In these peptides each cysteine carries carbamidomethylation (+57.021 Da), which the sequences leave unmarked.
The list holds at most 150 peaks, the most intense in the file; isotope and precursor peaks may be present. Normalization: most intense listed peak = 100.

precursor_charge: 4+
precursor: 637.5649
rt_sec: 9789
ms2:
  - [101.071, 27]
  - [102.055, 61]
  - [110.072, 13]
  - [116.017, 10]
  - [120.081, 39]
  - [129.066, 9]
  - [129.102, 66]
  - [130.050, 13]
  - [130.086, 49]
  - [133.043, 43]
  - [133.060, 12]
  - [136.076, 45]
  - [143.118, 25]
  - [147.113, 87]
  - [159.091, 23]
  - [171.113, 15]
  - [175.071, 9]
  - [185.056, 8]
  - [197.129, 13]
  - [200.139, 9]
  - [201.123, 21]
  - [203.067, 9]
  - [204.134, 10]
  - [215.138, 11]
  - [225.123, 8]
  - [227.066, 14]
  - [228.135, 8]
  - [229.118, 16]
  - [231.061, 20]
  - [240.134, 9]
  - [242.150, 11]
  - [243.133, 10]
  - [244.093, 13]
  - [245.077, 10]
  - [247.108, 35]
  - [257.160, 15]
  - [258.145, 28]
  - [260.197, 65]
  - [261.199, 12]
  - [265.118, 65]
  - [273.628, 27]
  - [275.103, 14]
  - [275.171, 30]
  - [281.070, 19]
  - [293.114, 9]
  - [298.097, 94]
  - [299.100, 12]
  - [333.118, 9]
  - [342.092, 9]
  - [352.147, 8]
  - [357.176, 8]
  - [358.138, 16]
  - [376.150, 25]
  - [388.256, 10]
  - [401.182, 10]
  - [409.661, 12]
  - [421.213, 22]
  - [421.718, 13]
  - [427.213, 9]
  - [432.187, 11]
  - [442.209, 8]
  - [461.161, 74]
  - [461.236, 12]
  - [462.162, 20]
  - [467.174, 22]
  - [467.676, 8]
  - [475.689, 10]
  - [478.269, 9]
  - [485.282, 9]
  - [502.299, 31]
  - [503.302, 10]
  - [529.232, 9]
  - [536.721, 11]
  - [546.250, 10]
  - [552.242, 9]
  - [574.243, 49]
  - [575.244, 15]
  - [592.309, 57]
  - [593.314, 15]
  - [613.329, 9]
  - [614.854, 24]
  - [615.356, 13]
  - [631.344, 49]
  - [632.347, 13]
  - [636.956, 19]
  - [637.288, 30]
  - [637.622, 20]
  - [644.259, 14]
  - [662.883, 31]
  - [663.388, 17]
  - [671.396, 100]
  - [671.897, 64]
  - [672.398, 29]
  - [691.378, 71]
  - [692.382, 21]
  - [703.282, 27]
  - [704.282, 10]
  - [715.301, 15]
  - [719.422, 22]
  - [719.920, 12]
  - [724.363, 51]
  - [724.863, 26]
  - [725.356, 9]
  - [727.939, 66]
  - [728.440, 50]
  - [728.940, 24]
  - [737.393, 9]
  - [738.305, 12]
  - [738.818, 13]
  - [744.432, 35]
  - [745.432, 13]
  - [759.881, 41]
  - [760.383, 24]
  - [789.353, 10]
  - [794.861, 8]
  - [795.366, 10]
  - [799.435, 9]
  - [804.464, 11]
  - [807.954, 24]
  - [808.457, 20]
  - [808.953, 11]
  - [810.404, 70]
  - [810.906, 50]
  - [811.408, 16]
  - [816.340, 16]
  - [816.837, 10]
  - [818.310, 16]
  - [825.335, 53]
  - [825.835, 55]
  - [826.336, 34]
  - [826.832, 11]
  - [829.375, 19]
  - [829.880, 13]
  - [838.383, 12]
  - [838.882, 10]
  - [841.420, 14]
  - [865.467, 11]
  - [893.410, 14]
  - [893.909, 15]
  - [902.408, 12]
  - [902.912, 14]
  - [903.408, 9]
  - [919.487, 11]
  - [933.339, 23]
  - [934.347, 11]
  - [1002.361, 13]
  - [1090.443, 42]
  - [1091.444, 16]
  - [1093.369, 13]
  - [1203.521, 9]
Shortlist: {"CHYIEDDCLLRLSQLENLQK": 0.99}
Modified residues: only the fixed ones
Calculated mass: 2546.2257 Da
Mass error: +1.9 ppm
Source protein: ATP synthase subunit s, mitochondrial (DMAC2L, Q99766)
Protein positions: 119-138
Measured neutral mass: 2546.230 Da
Order not fixed by the main ion series: C1-H2, R11-L12
Explained peaks:
ion	m/z
y1	147.113
y2	275.171
y3	388.256
y4	502.299
y5	631.344
y6	744.432
y10^2+	614.854
y11^2+	671.396
y12^2+	727.939
y13^2+	807.954
y14^2+	865.467
b2	298.097
b3	461.161
b4	574.243
b5	703.282
b5^2+	352.147
b6	818.310
b6^2+	409.661
b7	933.339
b7^2+	467.174
b8	1093.369
b12^2+	794.861
b13^2+	838.383
b14^2+	902.408
y1-18	129.102
y1-17	130.086
y2-18	257.160
y2-17	258.145
y5-18	613.329
y11-17^2+	662.883
y12-17^2+	719.422
y13-17^2+	799.435
b13-18^2+	829.375
b14-18^2+	893.410
a1	133.043
a4	546.250
int(NL-28)	200.139
int(LS)	201.123
int(DD-28)	203.067
int(IE-28)	215.138
int(IE-18)	225.123
int(ED-18)	227.066
int(NL)	228.135
int(DD)	231.061
int(QL)	242.150
int(IE)	243.133
int(EN)	244.093
int(ED)	245.077
int(LEN)	357.176
int(RLSQ)	485.282
immonium Q	101.071
immonium E	102.055
immonium H	110.072
immonium Y	136.076
b2 M+1	299.100
b3 M+1	462.162
b7^2+ M+1	467.676
y4 M+1	503.302
b4 M+1	575.244
y10^2+ M+1	615.356
y5 M+1	632.347
y11-17^2+ M+1	663.388
y11^2+ M+1	671.897
y11^2+ M+2	672.398
b5 M+1	704.282
y12-17^2+ M+1	719.920
y12^2+ M+1	728.440
y12^2+ M+2	728.940
y6 M+1	745.432
b12^2+ M+1	795.366
y13^2+ M+1	808.457
y13^2+ M+2	808.953
b13-18^2+ M+1	829.880
b13^2+ M+1	838.882
b14-18^2+ M+1	893.909
b14^2+ M+1	902.912
b14^2+ M+2	903.408
b7 M+1	934.347

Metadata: The origin of the sample is Homo sapiens. The sample: material: colorectal tissue, microdissected cells (FFPE); clinical group: adenoma. Proteins were subjected to digestion with trypsin. These are HCD spectra.